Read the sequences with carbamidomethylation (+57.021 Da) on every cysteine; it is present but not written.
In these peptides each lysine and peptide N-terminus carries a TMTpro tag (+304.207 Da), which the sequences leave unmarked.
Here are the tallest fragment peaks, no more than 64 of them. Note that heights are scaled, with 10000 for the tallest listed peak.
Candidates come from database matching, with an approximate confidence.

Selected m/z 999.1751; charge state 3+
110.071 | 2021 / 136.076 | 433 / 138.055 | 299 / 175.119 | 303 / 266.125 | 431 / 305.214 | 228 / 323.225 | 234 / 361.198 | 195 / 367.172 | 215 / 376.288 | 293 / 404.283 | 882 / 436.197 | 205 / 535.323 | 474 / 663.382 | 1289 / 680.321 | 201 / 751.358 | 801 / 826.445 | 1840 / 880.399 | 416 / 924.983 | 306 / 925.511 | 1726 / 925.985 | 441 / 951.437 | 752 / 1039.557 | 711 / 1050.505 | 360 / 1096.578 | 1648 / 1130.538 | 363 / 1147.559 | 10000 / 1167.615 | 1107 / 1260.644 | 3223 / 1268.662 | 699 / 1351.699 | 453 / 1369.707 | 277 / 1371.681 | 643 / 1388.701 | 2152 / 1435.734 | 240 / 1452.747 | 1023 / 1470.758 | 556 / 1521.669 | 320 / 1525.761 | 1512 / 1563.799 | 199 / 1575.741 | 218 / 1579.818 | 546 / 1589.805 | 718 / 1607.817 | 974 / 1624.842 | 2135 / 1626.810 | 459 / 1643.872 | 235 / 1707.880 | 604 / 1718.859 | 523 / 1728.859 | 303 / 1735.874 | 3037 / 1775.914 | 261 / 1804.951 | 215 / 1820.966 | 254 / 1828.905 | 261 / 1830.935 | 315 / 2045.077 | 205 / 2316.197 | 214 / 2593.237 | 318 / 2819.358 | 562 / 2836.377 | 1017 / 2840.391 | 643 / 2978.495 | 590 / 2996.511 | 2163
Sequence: VMQYVNGATTTHQLPVAEAMLTCR
ID confidence: confident, 99%
Could also be: none
Modifications: only the fixed ones; Monoisotopic mass: 2994.5050 Da; Precursor error: -0.5 ppm; Intensity explained: 81%; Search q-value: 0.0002; Taxon: Rattus norvegicus; Observed mass: 2994.503 Da
Annotation: 110.071 imm H | 136.076 imm Y | 175.119 y1 | 266.125 internal HQ | 305.214 cleaved tag | 367.172 internal THQ | 376.288 a1 | 404.283 b1 | 436.197 y3 | 535.323 b2 | 663.382 b3 | 680.321 y5 | 751.358 y6 | 826.445 b4 | 880.399 y7 | 924.983 b14++ | 925.511 b5 | 951.437 y8 | 1039.557 b6 | 1050.505 y9 | 1096.578 b7 | 1130.538 y10-NH3 | 1147.559 y10 | 1167.615 b8 | 1260.644 y11 | 1268.662 b9 | 1351.699 b10-H2O | 1369.707 b10 | 1371.681 y12-NH3 | 1388.701 y12 | 1452.747 b11-H2O | 1470.758 b11 | 1525.761 y13 | 1579.818 a12 | 1589.805 b12-H2O | 1607.817 b12 | 1626.810 y14 | 1707.880 a13 | 1718.859 b13-NH3 | 1735.874 b13 | 1828.905 y16 | 1830.935 b14-H2O | 2045.077 b16 | 2316.197 b19

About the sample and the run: The sample originates from Rattus norvegicus. Conditions of this sample: material: hippocampus; time: aged (70 weeks old at start); tmt mix: ethanol gavage and water gavage rats; fraction: 11. Proteolysis was carried out with trypsin. Spectra from Q Exactive HF.